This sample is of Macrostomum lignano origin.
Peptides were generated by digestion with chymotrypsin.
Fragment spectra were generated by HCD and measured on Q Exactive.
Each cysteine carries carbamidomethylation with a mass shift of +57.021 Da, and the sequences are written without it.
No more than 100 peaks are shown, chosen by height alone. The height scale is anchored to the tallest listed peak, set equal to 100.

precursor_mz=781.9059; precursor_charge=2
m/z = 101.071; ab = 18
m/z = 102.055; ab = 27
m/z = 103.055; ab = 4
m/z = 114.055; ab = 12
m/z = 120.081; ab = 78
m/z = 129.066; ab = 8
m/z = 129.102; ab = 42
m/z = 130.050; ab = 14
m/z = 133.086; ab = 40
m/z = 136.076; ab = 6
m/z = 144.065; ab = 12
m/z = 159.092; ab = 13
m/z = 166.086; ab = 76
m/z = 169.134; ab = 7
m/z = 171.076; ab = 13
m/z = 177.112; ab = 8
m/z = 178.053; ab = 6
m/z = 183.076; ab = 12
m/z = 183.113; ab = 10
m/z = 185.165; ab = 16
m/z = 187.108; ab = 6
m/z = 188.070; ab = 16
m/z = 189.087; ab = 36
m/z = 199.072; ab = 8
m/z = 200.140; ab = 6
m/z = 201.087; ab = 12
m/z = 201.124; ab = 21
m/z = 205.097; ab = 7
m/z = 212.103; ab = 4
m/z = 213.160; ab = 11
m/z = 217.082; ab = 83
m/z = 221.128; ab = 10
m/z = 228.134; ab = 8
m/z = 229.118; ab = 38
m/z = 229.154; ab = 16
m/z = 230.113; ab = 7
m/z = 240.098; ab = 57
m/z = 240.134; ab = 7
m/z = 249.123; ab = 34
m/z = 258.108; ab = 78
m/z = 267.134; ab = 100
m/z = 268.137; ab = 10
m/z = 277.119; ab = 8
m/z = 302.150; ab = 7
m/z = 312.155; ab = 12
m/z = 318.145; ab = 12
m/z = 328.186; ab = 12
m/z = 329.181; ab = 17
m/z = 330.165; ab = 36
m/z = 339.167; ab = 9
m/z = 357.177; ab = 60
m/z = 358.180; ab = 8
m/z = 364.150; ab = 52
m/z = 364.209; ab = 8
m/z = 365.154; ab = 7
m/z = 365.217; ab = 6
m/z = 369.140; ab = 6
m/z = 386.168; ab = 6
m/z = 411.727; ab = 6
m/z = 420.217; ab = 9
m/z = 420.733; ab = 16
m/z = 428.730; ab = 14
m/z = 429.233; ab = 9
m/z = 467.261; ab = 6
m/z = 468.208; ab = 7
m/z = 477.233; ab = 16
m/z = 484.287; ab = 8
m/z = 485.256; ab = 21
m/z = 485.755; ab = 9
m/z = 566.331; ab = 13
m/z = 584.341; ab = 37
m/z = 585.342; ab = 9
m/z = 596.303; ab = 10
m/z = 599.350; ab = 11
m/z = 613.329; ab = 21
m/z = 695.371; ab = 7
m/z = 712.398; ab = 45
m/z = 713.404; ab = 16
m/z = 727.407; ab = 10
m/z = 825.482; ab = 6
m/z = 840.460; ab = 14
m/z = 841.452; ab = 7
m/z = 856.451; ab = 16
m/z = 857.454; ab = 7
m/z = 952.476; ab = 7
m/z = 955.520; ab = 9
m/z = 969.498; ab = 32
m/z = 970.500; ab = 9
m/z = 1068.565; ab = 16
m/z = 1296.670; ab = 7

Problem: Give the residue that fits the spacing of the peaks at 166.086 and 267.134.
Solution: Peak-to-peak difference 101.048; matches threonine (T), residue mass 101.048.

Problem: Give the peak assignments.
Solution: y1 = 166.09, y2 = 267.13, b1 = 114.06, b2 = 201.09, b3 = 258.11, b4 = 357.18, b6 = 584.34, b7 = 712.40, b8 = 840.46, b8++ = 420.73, b9 = 969.50, b9++ = 485.26, b10 = 1068.57, b12 = 1296.67, y2-H2O = 249.12, y3-H2O = 364.15, y4-H2O = 477.23, b2-H2O = 183.08, b3-H2O = 240.10, b4-H2O = 339.17, b5-H2O = 467.26, b6-H2O = 566.33, b7-NH3 = 695.37, b8-H2O++ = 411.73, b9-NH3 = 952.48, a3 = 230.11, a4 = 329.18, int VL-CO = 185.17, int DT-CO = 189.09, int DT-H2O = 199.07, int VQ-CO = 200.14, int EV-CO = 201.12, int VL = 213.16, int DT = 217.08, int VQ = 228.13, int EV = 229.12, int LDT-H2O = 312.16, int VLD = 328.19, int LDT = 330.17, int QQE = 386.17, int VLDT = 429.23, int KVQQ = 484.29, immonium Q = 101.07, immonium E = 102.06, immonium F = 120.08, y2 M+1 = 268.14, b4 M+1 = 358.18, y3-H2O M+1 = 365.15, b9++ M+1 = 485.76, b6 M+1 = 585.34, b7 M+1 = 713.40, b9 M+1 = 970.50

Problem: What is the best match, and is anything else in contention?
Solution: [+42.0106]-ASGVKVQQEVLDTF
Confidence in the match: 99%